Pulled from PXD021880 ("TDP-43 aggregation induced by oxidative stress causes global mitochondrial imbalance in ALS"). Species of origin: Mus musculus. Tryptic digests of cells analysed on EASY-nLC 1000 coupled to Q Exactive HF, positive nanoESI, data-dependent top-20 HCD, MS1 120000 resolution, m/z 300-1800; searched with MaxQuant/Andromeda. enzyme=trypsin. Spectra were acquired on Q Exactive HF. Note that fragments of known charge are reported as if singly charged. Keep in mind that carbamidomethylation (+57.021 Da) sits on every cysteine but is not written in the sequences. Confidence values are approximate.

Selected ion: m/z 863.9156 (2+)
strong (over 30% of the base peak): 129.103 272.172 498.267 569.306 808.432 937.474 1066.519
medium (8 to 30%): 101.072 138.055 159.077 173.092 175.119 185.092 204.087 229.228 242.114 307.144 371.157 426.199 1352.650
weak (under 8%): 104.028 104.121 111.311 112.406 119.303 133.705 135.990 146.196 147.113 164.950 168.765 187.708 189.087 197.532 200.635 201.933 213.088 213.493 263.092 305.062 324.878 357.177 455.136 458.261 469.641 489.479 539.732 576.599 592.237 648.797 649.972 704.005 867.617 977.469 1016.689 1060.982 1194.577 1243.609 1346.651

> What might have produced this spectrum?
{"ATTTSAQEEPAAAPEPR": "99%"}

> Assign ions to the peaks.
{"y8+": 808.432, "y2+": 272.172, "y4+": 498.267, "y5+": 569.306, "y9+": 937.474, "y10+": 1066.519, "y1+": 175.119, "b2+": 173.092, "y13+": 1352.650, "internal-SA": 159.077, "imm(Q)": 101.072, "b4-H2O+": 357.177, "y11+": 1194.577, "internal-TS": 189.087}

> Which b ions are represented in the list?
b2.

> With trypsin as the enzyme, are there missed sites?
None present.

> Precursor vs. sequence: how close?
Compared with the calculated m/z (863.9158), the error amounts to -0.2 ppm.

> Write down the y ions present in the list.
y1, y2, y4, y5, y8, y9, y10, y11 and y13.